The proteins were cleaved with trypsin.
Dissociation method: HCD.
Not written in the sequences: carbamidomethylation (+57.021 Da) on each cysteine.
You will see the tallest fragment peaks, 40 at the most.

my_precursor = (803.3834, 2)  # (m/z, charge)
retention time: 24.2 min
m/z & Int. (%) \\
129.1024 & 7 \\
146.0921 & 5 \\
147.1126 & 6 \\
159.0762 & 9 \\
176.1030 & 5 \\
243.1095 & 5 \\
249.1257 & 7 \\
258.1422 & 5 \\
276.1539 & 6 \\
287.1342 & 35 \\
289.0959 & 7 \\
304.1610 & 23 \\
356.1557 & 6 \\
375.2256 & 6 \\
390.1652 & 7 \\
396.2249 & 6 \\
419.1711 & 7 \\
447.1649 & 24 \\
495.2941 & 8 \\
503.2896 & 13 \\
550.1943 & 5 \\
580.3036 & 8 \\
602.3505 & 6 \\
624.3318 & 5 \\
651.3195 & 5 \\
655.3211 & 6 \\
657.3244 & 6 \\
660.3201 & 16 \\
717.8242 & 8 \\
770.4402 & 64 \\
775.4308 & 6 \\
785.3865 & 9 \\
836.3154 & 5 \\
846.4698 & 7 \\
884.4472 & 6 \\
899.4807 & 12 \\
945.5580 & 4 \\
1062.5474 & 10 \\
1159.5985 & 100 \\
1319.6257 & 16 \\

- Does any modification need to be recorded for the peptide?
  No modifications to list.

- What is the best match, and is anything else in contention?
    TGQCPYEPAVQVEK [very high, 99%]

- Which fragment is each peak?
  129.1024 is y1-H2O, 147.1126 is y1, 159.0762 is b2, 258.1422 is y2-H2O, 276.1539 is y2, 287.1342 is b3, 289.0959 is QC internal, 375.2256 is y3, 390.1652 is PYE internal, 396.2249 is PAVQ internal, 419.1711 is a4, 447.1649 is b4, 495.2941 is PAVQV internal, 550.1943 is CPYE internal, 580.3036 is y10²⁺, 602.3505 is y5, 624.3318 is PAVQVE internal, 651.3195 is y11-H2O²⁺, 657.3244 is PYEPAV internal, 660.3201 is y11²⁺, 770.4402 is y7, 836.3154 is b7, 899.4807 is y8, 1062.5474 is y9, 1159.5985 is y10, 1319.6257 is y11

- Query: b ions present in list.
  b2, b3, b4 and b7.